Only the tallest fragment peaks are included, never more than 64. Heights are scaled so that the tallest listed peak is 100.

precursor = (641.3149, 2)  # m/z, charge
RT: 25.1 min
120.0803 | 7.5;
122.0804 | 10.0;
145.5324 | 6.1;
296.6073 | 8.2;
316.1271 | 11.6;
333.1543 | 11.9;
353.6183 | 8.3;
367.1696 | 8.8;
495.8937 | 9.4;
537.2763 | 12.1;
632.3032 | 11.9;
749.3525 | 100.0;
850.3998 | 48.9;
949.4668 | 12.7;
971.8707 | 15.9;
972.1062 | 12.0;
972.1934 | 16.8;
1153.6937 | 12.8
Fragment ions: y4 537.2763, y6 749.3525, y7 850.3998, y8 949.4668, b3 333.1543, b3-NH3 316.1271, precursor-H2O^2+ 632.3032, imm. F 120.0803
Peptide candidates: {"QGFVTPDQFSR": "90%"}
PTMs: none
Calculated mass: 1280.6149 Da
Intensity explained: 67%
Bonds covered: 4 of 10
Order not fixed by the main ion series: Q1-F3, P6-D7, Q8-R11

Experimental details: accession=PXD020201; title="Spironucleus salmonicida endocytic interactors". The origin of the sample is Spironucleus salmonicida. Sample conditions: extract: native anti-HA co-immunoprecipitation eluate. Enzyme used for proteolysis: trypsin. The instrument was Orbitrap Fusion Lumos.